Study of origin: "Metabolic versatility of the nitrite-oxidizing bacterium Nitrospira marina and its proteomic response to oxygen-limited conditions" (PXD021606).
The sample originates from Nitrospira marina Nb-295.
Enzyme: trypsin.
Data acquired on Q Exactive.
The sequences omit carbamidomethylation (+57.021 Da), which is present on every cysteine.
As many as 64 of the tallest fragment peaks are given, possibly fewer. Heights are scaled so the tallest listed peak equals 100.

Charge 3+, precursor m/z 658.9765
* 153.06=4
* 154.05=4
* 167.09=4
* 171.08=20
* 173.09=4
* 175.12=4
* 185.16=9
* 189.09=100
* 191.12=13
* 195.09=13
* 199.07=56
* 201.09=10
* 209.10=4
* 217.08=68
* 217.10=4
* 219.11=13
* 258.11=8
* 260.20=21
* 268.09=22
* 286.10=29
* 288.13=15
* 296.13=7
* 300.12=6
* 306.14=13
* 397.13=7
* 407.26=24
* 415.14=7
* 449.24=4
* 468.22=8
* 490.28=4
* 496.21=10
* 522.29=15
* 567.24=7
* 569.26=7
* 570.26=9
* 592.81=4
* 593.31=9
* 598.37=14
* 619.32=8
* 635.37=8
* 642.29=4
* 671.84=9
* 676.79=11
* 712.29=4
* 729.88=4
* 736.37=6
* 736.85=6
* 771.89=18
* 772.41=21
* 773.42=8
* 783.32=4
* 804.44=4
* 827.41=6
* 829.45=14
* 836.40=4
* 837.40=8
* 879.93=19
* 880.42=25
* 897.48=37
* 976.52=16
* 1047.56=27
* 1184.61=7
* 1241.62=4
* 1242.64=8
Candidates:
1. DTSEAETGHAFGHLDFLK [secure]
PTMs: none
Theoretical neutral mass: 1973.9119 Da
Explained intensity: 64%
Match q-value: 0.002
Precursor neutral mass: 1973.908 Da
Peak labels: 260.20 [y2] | 407.26 [y3] | 522.29 [y4] | 635.37 [y5] | 829.45 [y7] | 976.52 [y8] | 1047.56 [y9] | 1184.61 [y10] | 592.81 [y10(2+)] | 1241.62 [y11] | 671.84 [y12(2+)] | 736.37 [y13(2+)] | 771.89 [y14(2+)] | 836.40 [y15(2+)] | 879.93 [y16(2+)] | 217.08 [b2] | 827.41 [y15-18(2+)] | 199.07 [b2-18] | 286.10 [b3-18] | 415.14 [b4-18] | 189.09 [a2] | 167.09 [int. GH-28] | 173.09 [int. EA-28] | 191.12 [int. AF-28] | 195.09 [int. GH] | 201.09 [int. EA] | 209.10 [int. HA] | 219.11 [int. AF] | 296.13 [int. TGH] | 880.42 [y16(2+) iso1]